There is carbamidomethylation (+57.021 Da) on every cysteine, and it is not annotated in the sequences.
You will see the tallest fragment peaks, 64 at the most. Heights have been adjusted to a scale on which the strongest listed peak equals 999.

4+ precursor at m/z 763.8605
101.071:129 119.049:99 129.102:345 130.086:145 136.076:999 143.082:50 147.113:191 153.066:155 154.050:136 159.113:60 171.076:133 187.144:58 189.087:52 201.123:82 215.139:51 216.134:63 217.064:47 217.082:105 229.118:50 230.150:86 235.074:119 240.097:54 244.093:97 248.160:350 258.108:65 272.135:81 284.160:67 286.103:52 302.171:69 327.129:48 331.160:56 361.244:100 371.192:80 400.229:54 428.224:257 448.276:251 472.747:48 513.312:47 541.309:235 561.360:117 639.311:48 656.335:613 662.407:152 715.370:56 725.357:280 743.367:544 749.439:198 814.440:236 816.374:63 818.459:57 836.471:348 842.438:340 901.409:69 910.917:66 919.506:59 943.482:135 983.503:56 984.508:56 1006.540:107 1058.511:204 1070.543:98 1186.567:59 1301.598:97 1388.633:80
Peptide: RDGVLDSVTDQDSKDSTYSM(ox)SSTLSLTK
Match probability: 0.99
Next best: none in contention
Calculated monoisotopic mass: 3051.4190 Da | Precursor mass error: -2.0 ppm | Matched intensity: 90% | Backbone bonds with an ion: 22 of 27 | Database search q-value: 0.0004
Marked peaks: 101.071 -> imm. Q; 129.102 -> y1-H2O; 130.086 -> y1-NH3; 136.076 -> imm. Y; 147.113 -> y1; 171.076 -> int(ST-H2O); 187.144 -> int(TL-CO); 189.087 -> int(ST); 201.123 -> int(VT); 215.139 -> int(TL); 216.134 -> int(SK); 217.064 -> int(SM(ox)-H2O); 217.082 -> int(TD); 229.118 -> int(LD); 230.150 -> y2-H2O; 235.074 -> int(SM(ox)); 244.093 -> int(DQ); 248.160 -> y2; 272.135 -> b2; 284.160 -> int(STL-H2O); 302.171 -> int(STL); 331.160 -> int(DSK); 361.244 -> y3; 400.229 -> a4; 428.224 -> b4; 448.276 -> y4; 513.312 -> a5; 541.309 -> b5; 561.360 -> y5; 639.311 -> b6-NH3; 656.335 -> b6; 662.407 -> y6; 715.370 -> a7; 725.357 -> b7-H2O; 743.367 -> b7; 749.439 -> y7; 814.440 -> a8; 816.374 -> b15++; 818.459 -> y8-H2O; 836.471 -> y8; 842.438 -> b8; 901.409 -> b17-H2O++; 919.506 -> y9-CH4SO; 943.482 -> b9; 983.503 -> y9; 984.508 -> y9 13C; 1006.540 -> y10-CH4SO; 1058.511 -> b10; 1070.543 -> y10; 1186.567 -> b11; 1301.598 -> b12; 1388.633 -> b13

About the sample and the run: In terms of species, the sample is from Rattus norvegicus. Sample conditions: method: nanoLC-MS/MS, data-dependent acquisition, label-free. The proteins were cleaved with trypsin.